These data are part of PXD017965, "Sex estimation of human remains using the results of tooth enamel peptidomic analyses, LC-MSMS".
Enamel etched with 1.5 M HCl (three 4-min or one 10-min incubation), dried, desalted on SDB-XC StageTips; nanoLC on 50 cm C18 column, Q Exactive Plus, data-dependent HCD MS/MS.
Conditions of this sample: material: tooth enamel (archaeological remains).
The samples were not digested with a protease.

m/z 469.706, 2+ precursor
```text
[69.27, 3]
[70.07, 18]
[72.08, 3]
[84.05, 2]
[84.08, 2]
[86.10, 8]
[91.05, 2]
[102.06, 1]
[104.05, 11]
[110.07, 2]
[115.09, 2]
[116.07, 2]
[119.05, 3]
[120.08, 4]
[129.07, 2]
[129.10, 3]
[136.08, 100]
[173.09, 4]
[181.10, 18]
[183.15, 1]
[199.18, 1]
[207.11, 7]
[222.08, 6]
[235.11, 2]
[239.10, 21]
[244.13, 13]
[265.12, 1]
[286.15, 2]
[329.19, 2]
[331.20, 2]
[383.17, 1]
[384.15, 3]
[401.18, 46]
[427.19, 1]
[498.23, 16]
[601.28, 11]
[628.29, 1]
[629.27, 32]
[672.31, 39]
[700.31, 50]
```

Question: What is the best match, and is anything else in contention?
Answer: REDPMAYG, 0.98

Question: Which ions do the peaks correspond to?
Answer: 239.10 [y2]; 286.15 [b2]; 401.18 [b3]; 498.23 [b4]; 629.27 [b5]; 700.31 [b6]; 383.17 [b3-H2O]; 384.15 [b3-NH3]; 601.28 [a5]; 672.31 [a6]; 207.11 [internal AY-CO]; 235.11 [internal AY]; 70.07 [imm(P)]; 84.05 [imm(E-H2O)]; 102.06 [imm(E)]; 104.05 [imm(M)]; 136.08 [imm(Y)]

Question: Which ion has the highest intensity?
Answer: You are looking at imm(Y) at m/z 136.08, which corresponds to the immonium ion of tyrosine.

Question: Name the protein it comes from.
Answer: Ameloblastin (AMBN, Q9NP70), residues 269 to 276.